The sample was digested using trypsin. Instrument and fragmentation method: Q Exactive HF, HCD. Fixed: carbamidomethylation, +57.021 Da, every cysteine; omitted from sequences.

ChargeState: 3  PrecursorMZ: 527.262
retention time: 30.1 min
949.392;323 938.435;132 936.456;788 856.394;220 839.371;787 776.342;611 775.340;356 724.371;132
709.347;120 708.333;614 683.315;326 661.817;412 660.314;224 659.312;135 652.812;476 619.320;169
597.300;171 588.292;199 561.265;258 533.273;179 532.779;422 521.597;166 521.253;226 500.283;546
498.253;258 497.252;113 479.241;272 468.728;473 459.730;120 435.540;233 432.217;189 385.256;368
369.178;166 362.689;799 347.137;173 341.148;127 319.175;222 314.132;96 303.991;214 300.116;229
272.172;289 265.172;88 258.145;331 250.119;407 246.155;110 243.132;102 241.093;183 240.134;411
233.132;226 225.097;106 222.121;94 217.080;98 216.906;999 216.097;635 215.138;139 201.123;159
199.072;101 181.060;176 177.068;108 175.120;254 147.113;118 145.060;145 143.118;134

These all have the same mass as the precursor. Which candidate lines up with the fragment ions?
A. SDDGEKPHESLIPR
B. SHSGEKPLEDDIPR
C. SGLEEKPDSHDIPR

C fits best. The counts of b and y ions that match are 3 for A, 5 for B and 15 for C.

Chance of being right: 99%
Fragment annotation: 175.120 is y1, 272.172 is y2, 385.256 is y3, 500.283 is y4, 319.175 is y5 2+, 724.371 is y6, 362.689 is y6 2+, 936.456 is y8, 468.728 is y8 2+, 532.779 is y9 2+, 597.300 is y10 2+, 661.817 is y11 2+, 479.241 is y12 3+, 498.253 is y13 3+, 145.060 is b2, 258.145 is b3, 856.394 is b8, 619.320 is y5-H2O, 459.730 is y8-H2O 2+, 588.292 is y10-H2O 2+, 652.812 is y11-H2O 2+, 709.347 is y12-H2O 2+, 240.134 is b3-H2O, 369.178 is b4-H2O, 839.371 is b8-NH3, 521.253 is precursor-H2O 3+, 215.138 is int(LE-CO), 225.097 is int(SH), 243.132 is int(LE), 300.116 is int(PDS)